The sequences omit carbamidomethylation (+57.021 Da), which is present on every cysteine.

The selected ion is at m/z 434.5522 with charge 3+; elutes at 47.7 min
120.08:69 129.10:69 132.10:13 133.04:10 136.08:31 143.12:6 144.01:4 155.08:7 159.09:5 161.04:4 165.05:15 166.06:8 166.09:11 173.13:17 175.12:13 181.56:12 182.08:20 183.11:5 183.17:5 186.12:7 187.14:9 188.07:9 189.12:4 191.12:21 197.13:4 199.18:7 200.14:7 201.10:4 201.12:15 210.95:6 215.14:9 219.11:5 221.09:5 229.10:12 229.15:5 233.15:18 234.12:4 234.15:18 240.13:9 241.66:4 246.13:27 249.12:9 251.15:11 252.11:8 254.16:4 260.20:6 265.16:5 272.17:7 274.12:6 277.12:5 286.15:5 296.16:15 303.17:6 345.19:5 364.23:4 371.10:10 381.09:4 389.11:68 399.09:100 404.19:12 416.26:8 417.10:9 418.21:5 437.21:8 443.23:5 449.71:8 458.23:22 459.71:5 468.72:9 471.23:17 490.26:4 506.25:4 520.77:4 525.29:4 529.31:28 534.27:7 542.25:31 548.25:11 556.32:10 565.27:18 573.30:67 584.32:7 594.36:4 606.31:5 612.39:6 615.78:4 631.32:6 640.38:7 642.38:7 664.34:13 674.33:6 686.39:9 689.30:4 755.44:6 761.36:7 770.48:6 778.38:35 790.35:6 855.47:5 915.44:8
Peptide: CLIHNVQRDF (confidence 0.99)
Modifications: only the fixed ones
Chemical formula: C56H88N18O16S
Calculated monoisotopic mass: 1300.6346 Da
Error: +0.1 ppm
Matched intensity: 21%
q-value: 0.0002
Protein's organism: Homo sapiens
Identified fragments: 120.08 [imm. F]; 133.04 [a1]; 166.09 [y1]; 219.11 [y3++]; 246.13 [a2]; 274.12 [b2]; 364.23 [int LIH]; 437.21 [y3]; 449.71 [y7-NH3++]; 458.23 [y7++]; 506.25 [b4-H2O]; 548.25 [y4-NH3]; 565.27 [y4]; 664.34 [y5]; 761.36 [y6-NH3]; 778.38 [y6]; 915.44 [y7]

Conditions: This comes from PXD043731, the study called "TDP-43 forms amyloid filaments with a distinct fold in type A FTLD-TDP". Source organism: Homo sapiens. Protein digestion was performed with chymotrypsin. Instrument: Orbitrap Eclipse, HCD.